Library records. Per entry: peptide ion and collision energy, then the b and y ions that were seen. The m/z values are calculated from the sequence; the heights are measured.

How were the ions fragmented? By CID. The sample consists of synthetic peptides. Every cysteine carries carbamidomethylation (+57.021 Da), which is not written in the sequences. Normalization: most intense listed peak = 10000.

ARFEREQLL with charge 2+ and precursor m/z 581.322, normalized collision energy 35
	228.146=1852 b2
	245.186=2222 y2
	330.682=2593 b5²⁺
	373.245=370 y3
	375.214=741 b3
	395.204=6665 b6²⁺
	459.233=7407 b7²⁺
	467.753=370 y7²⁺
	502.287=10000 y4
	504.257=5557 b4
	515.775=5186 b8²⁺
	545.804=1111 y8²⁺
	658.388=5928 y5
	660.358=1482 b5
	787.431=1852 y6
	789.400=1111 b6
	917.459=741 b7
	934.499=7778 y7

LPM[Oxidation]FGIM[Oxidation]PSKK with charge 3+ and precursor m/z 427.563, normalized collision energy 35
	147.113=300 y1
	181.624=100 y3²⁺
	211.144=700 b2
	230.150=800 y4²⁺
	275.208=200 y2
	303.668=1801 y5²⁺
	358.180=400 b3
	360.210=200 y6²⁺
	362.240=500 y3
	388.720=500 y7²⁺
	459.293=9102 y4
	462.255=700 y8²⁺
	505.248=500 b4
	535.772=3301 y9²⁺
	562.269=1200 b5
	567.788=400 b10²⁺
	584.299=10000 y10²⁺
	606.328=800 y5
	675.353=5000 b6
	822.389=200 b7

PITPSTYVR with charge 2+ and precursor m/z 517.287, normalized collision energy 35
	175.119=100 y1
	211.144=2700 b2
	312.192=3999 b3
	313.169=400 y5²⁺
	361.695=300 y6²⁺
	412.219=2100 y7²⁺
	496.277=100 b5
	625.330=200 y5
	722.383=9399 y6
	823.431=10000 y7
	859.456=100 b8
	936.515=300 y8

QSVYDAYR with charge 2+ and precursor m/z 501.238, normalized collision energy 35
	175.119=1818 y1
	338.182=4546 y2
	393.693=1818 y6²⁺
	409.219=7271 y3
	524.246=10000 y4
	593.257=909 b5
	687.310=8184 y5
	786.378=1818 y6

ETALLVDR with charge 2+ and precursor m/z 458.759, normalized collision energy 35
	175.119=300 y1
	231.098=200 b2
	290.146=5498 y2
	302.135=100 b3
	308.195=100 y5²⁺
	343.713=400 y6²⁺
	389.214=10000 y3
	415.219=700 b4
	502.298=8198 y4
	528.303=900 b5
	615.382=1100 y5
	627.371=300 b6
	686.420=900 y6

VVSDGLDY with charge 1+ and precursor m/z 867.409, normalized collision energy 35
	286.176=600 b3
	297.108=300 y2
	401.203=1200 b4
	458.225=300 b5
	467.214=400 y4
	571.309=5698 b6
	582.241=1200 y5
	669.273=7202 y6
	686.336=10000 b7
	768.341=400 y7

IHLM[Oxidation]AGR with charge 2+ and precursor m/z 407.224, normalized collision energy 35
	232.140=100 y2
	251.150=6201 b2
	303.178=400 y3
	350.682=7202 y6²⁺
	364.234=1400 b3
	450.213=1500 y4
	511.270=200 b4
	563.297=10000 y5
	700.356=100 y6

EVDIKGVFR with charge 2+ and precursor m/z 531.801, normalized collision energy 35
	303.690=625 y5²⁺
	322.187=1250 y2
	344.145=2500 b3
	360.232=3750 y6²⁺
	417.745=5625 y7²⁺
	457.229=1250 b4
	467.279=3750 y8²⁺
	478.277=10000 y4
	585.324=1250 b5
	606.372=8125 y5
	719.456=3750 y6
	834.483=3125 y7

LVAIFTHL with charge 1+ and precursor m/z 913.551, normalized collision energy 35
	269.161=1100 y2
	284.197=100 b3
	370.208=1899 y3
	397.281=400 b4
	517.277=2800 y4
	544.349=400 b5
	630.361=2000 y5
	645.397=1100 b6
	701.398=3000 y6
	782.456=10000 b7
	800.466=2500 y7